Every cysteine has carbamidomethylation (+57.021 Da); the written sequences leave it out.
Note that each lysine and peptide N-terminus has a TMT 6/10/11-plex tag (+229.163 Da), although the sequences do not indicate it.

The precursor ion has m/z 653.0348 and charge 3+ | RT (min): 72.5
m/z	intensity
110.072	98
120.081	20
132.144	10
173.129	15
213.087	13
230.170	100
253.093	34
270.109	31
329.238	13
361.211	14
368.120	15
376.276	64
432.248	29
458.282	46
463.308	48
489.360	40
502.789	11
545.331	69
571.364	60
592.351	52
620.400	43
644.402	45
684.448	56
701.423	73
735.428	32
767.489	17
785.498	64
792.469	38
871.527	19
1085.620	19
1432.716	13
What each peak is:
m/z 376.276: y1
m/z 489.360: y2
m/z 620.400: y3
m/z 735.428: y4
m/z 361.211: b1
m/z 432.248: b2
m/z 545.331: b3
m/z 644.402: b4
m/z 701.423: b5
m/z 871.527: b7
m/z 1085.620: b9
m/z 253.093: int. DH
m/z 368.120: int. DHD
m/z 110.072: Imm-H
m/z 230.170: whole tag
Suggested sequence: MALVGLGVDHDMLK
Certainty: 99%
Close rivals: none in contention
PTMs: only the fixed ones; Chemical formula: C81[13C]8H151N19[15N]2O23S2; Calculated monoisotopic mass: 1956.0942 Da; Precursor error: -5.9 ppm; Intensity explained: 58%; From protein: Cytochrome b-c1 complex subunit 2, mitochondrial (uqcrc2b, Q6IQ59); Position in protein: 219-232; Protein's organism: Danio rerio; Measured neutral mass: 1956.083 Da

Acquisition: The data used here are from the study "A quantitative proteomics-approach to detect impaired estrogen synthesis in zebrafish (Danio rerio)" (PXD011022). The sample was sourced from Danio rerio. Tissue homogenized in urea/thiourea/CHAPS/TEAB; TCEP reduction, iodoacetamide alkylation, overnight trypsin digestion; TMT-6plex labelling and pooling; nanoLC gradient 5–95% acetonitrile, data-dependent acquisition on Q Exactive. The sample: material: testis; time: 21 days exposure. The protease here was trypsin. Spectra from Q Exactive.